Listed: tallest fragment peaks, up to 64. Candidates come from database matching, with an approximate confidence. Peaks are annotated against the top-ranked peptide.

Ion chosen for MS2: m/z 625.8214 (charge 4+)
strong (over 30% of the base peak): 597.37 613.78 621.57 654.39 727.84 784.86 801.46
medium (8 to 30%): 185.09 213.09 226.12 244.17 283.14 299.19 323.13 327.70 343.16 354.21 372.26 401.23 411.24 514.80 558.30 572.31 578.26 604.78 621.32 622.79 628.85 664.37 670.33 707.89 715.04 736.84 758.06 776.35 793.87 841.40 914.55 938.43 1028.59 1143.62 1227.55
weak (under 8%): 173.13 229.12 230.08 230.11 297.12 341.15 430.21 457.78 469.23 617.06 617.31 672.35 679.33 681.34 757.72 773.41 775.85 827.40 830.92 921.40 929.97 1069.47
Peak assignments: 244.17 (y2); 372.26 (y3); 597.37 (y5); 299.19 (y5++); 654.39 (y6); 327.70 (y6++); 801.46 (y7); 401.23 (y7++); 914.55 (y8); 457.78 (y8++); 1028.59 (y9); 514.80 (y9++); 1143.62 (y10); 572.31 (y10++); 628.85 (y11++); 664.37 (y12++); 707.89 (y13++); 773.41 (y14++); 830.92 (y15++); 929.97 (y17++); 672.35 (y18+++); 715.04 (y19+++); 757.72 (y20+++); 230.11 (b2); 622.79 (b11++); 679.33 (b12++); 736.84 (b13++); 793.87 (b14++); 213.09 (b2-NH3); 341.15 (b3-NH3); 938.43 (b8-NH3); 469.23 (b8-H2O++); 1069.47 (b9-NH3); 578.26 (b10-H2O++); 1227.55 (b11-NH3); 613.78 (b11-H2O++); 670.33 (b12-H2O++); 727.84 (b13-H2O++); 784.86 (b14-H2O++); 841.40 (b15-H2O++); 621.32 (p-H2O++++); 621.57 (p-NH3++++); 226.12 (int PQ); 229.12 (int LN[Deamidated]); 230.08 (int N[Deamidated]N); 283.14 (int GPQ); 343.16 (int LN[Deamidated]N); 354.21 (int PQK); 411.24 (int GPQK); 430.21 (int FGPQ); 758.06 (y20+++ 13C)
Peptide: QTQQRPTDMSALN[Deamidated]NLFGPQKPK [99%]
Modified residues: deamidation on N13
Molecular formula: C107H174N32O35S
Calculated monoisotopic mass: 2499.2540 Da
Mass error: +1.0 ppm
Explained intensity: 90%
Cleavages seen: 17 of 21
Protein's organism: Homo sapiens
Residues the ladder does not order: Q1-T2, P6-T7, P18-Q19, P21-K22

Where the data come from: organism=Homo sapiens. Proteins were proteolysed with trypsin. Fragmentation: HCD.